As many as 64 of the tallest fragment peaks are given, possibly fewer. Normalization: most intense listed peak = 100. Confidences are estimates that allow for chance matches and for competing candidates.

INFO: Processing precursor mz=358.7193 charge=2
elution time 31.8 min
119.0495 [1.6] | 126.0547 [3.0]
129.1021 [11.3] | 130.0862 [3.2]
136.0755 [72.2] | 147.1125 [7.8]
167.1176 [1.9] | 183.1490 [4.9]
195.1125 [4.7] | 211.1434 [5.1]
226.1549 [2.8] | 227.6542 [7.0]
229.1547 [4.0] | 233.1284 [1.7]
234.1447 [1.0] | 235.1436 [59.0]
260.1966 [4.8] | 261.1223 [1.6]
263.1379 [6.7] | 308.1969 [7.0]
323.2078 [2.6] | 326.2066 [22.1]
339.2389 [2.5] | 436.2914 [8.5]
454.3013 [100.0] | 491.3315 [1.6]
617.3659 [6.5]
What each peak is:
* 129.1021 = y1-H2O
* 130.0862 = y1-NH3
* 136.0755 = imm Y
* 147.1125 = y1
* 167.1176 = internal PP-CO
* 183.1490 = internal PL-CO
* 195.1125 = internal PP
* 211.1434 = internal PL
* 227.6542 = y4(2+)
* 233.1284 = internal YP-CO
* 235.1436 = a2
* 260.1966 = y2
* 261.1223 = internal YP
* 263.1379 = b2
* 308.1969 = internal PPL
* 339.2389 = y3-H2O
* 436.2914 = y4-H2O
* 454.3013 = y4
* 617.3659 = y5
Top hit: VYPPLK
Posterior probability: 0.90
Competing matches: none in contention
PTMs: none
Molecular formula: C36H57N7O8
Calculated monoisotopic mass: 715.4269 Da
Matched intensity: 89%
Backbone bonds with an ion: 4 of 5
Source protein: HLA class II histocompatibility antigen gamma chain (CD74, P04233)
Location: 154-159
Species: Homo sapiens
Precursor neutral mass: 715.424 Da
Order not fixed by the main ion series: none

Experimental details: The sample under study is from Homo sapiens. The enzyme used for digestion was trypsin. The method of fragmentation was HCD.